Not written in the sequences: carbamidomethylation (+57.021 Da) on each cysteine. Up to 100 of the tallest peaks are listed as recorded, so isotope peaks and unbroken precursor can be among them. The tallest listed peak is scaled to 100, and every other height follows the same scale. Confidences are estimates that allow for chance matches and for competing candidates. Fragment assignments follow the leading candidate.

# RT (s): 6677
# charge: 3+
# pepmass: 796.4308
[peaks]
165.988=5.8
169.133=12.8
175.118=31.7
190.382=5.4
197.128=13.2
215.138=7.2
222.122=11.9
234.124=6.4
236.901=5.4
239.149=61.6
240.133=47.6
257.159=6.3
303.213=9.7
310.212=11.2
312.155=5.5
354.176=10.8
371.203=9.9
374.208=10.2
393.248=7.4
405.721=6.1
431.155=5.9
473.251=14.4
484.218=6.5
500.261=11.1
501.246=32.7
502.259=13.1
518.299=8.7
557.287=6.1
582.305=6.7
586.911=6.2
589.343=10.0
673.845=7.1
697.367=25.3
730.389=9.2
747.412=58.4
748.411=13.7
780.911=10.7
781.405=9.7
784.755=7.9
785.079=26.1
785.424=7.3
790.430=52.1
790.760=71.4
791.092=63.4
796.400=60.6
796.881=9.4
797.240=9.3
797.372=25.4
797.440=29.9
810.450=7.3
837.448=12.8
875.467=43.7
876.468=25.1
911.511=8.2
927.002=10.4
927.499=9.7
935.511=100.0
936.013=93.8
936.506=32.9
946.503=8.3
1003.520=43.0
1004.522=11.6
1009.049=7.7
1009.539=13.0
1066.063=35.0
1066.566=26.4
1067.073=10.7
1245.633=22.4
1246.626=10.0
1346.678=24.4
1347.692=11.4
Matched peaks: 175.118 (y1 +R), 303.213 (y2 +K), 518.299 (y4 +SQ), 589.343 (y5 +A), 747.412 (y7 +GT), 374.208 (y7^2), 875.467 (y8 +Q), 946.503 (y9 +A), 1003.520 (y10 +G), 502.259 (y10^2), 1245.633 (y12 +NQ), 1346.678 (y13 +T), 673.845 (y13^2), 730.389 (y14^2 +I), 780.911 (y15^2 +T), 837.448 (y16^2 +I), 1009.049 (y19^2 +FPV), 1066.063 (y20^2 +N), 257.159 (b2 +QK), 371.203 (b3 +N), 935.511 (b18^2), 557.287 (y11-H2O^2), 927.002 (y18-NH3^2), 239.149 (b2-H2O), 240.133 (b2-NH3), 354.176 (b3-NH3), 500.261 (b4-H2O), 501.246 (b4-NH3), 697.367 (b6-NH3), 810.450 (b7-NH3), 405.721 (b7-NH3^2), 911.511 (b8-NH3), 790.430 (precursor-H2O^3), 169.133 (internal PV-CO), 197.128 (internal PV), 215.138 (internal IT), 310.212 (internal PVI), 748.411 (y7 isotope), 790.760 (precursor-H2O^3 isotope), 791.092 (precursor-H2O^3 2nd isotope), 876.468 (y8 isotope), 927.499 (y18-NH3^2 isotope), 936.013 (b18^2 isotope), 1004.522 (y10 isotope), 1066.566 (y20^2 isotope), 1067.073 (y20^2 2nd isotope), 1246.626 (y12 isotope), 1347.692 (y13 isotope)
Suggested sequence: QKNFPVITITNQGAQGTASQKR [99%]
Precursor mass error: -0.5 ppm | Backbone bonds with an ion: 15 of 21 | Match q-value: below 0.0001 | Protein: Aminopeptidase (TRIADDRAFT_36517, B3S7T8) | Position in protein: 458-479 | Stretches of unproven order: Q1-K2, F4-V6, N11-Q12, G16-T17, S19-Q20

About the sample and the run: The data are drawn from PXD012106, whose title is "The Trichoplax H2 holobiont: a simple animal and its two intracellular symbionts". The sample was taken from Trichoplax sp. H2. Recorded for this sample: material: whole animals. Protease used: trypsin. The peptide ions were fragmented by HCD; the mass spectrometer was Q Exactive.